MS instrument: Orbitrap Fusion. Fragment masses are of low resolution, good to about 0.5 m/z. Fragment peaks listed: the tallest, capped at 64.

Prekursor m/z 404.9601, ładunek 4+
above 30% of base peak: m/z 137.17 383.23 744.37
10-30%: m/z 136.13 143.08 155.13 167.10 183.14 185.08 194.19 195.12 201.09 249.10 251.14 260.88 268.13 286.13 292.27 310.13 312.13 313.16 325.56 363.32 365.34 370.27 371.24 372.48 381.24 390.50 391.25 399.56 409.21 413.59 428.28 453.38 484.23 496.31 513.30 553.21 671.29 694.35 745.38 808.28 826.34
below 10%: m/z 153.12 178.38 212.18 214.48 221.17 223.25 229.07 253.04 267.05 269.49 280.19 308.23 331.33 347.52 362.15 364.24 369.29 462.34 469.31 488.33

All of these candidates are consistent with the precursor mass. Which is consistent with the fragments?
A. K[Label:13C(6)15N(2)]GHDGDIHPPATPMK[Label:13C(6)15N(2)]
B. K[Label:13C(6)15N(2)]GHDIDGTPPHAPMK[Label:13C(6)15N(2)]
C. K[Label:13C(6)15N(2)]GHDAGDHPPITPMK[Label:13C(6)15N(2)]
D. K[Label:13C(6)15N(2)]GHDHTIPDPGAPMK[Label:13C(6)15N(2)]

Option: C; peptide: K[Label:13C(6)15N(2)]GHDAGDHPPITPMK[Label:13C(6)15N(2)]. How many b and y ions does each candidate match? 11 for A, 11 for B, 16 for C and 14 for D.

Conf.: very high, 99%
Fragment annotation:
155.13: y1
286.13: y2
383.23: y3
484.23: y4
694.35: y6
194.19: b2
826.34: b8
462.34: b9^2+
137.17: y1-H2O
268.13: y2-H2O
313.16: b3-H2O
671.29: b7-H2O